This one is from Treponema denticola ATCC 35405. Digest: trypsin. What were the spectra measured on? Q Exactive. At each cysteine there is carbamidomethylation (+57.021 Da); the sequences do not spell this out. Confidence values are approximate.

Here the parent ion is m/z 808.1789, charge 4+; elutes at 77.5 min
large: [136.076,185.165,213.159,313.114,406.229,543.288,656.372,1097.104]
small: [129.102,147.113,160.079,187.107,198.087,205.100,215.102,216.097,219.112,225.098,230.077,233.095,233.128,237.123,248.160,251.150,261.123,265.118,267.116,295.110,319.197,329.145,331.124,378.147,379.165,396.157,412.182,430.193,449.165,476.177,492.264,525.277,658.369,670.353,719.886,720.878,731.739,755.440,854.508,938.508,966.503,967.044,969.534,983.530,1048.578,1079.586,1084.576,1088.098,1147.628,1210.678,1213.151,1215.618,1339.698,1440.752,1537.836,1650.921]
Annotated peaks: 147.113 (y1), 248.160 (y2), 319.197 (y3), 406.229 (y4), 543.288 (y5), 656.372 (y6), 755.440 (y7), 854.508 (y8), 969.534 (y9), 1210.678 (y12), 967.044 (y18 2+), 1048.578 (y19 2+), 1097.104 (y20 2+), 731.739 (y20 3+), 1147.628 (y21 2+), 1213.151 (y22 2+), 213.159 (b2), 129.102 (y1-H2O), 525.277 (y5-H2O), 1079.586 (y11-H2O), 1088.098 (y20-H2O 2+), 185.165 (a2), 187.107 (internal-VD-CO), 198.087 (internal-NT-H2O), 205.100 (internal-MT-CO), 215.102 (internal-VD), 216.097 (internal-NT), 225.098 (internal-HS), 230.077 (internal-DN), 233.095 (internal-MT), 233.128 (internal-PY-CO), 237.123 (internal-TY-CO), 251.150 (internal-LH), 261.123 (internal-PY), 265.118 (internal-TY), 267.116 (internal-YM-CO), 295.110 (internal-YM), 313.114 (internal-DNT-H2O), 329.145 (internal-VDN), 331.124 (internal-DNT), 378.147 (internal-TYM-H2O), 396.157 (internal-TYM), 430.193 (internal-VDNT), 658.369 (internal-PYLQR), 136.076 (imm. Y)
Best hit: VIVDNTYMTPYLQRPLDLGADVVLHSATK (99%)
Modified residues: none; Elemental formula: C145H233N37O44S; Share of listed intensity explained: 82%; Bonds covered: 16 of 28; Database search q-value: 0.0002; Source protein: L-methionine gamma-lyase (megL, Q73KL7); Protein's organism: Treponema denticola; Neutral mass: 3228.686 Da; Order taken from the database: V1-I2, V3-Y7, L12-D17, L18-A20